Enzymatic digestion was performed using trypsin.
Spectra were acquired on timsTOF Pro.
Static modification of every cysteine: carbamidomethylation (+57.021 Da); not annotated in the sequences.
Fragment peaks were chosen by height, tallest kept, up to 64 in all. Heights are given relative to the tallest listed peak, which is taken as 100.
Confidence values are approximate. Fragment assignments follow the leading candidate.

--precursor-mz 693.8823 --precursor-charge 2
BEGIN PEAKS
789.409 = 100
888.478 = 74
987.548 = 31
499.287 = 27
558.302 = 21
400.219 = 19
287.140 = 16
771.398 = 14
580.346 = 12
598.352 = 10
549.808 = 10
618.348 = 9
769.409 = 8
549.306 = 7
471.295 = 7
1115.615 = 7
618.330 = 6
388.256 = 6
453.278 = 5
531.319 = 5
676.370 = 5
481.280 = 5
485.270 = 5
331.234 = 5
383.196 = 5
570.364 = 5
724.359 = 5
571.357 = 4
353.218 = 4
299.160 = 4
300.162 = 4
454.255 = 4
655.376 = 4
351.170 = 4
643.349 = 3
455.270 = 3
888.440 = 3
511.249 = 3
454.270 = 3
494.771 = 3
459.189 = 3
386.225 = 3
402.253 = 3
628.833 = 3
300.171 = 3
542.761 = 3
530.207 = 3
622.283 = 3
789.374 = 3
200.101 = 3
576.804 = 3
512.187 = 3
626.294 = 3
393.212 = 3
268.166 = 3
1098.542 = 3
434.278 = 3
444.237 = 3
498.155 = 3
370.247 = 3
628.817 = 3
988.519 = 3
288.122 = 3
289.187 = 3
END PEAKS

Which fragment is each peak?
200.101 internal AQ; 331.234 y3; 383.196 b4-NH3; 400.219 b4; 471.295 a5; 481.280 b5-H2O; 485.270 y10-H2O²⁺; 499.287 b5; 531.319 y5; 549.306 y11-H2O²⁺; 549.808 y11-H2O²⁺ 13C; 558.302 y11²⁺; 570.364 a6; 580.346 b6-H2O; 598.352 b6; 618.348 y6; 628.833 y13-NH3²⁺; 655.376 b7; 769.409 b8; 771.398 y8-H2O; 789.409 y8; 888.478 y9; 987.548 y10; 1115.615 y11

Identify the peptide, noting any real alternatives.
- LSAQVVGNSEALAK (99%)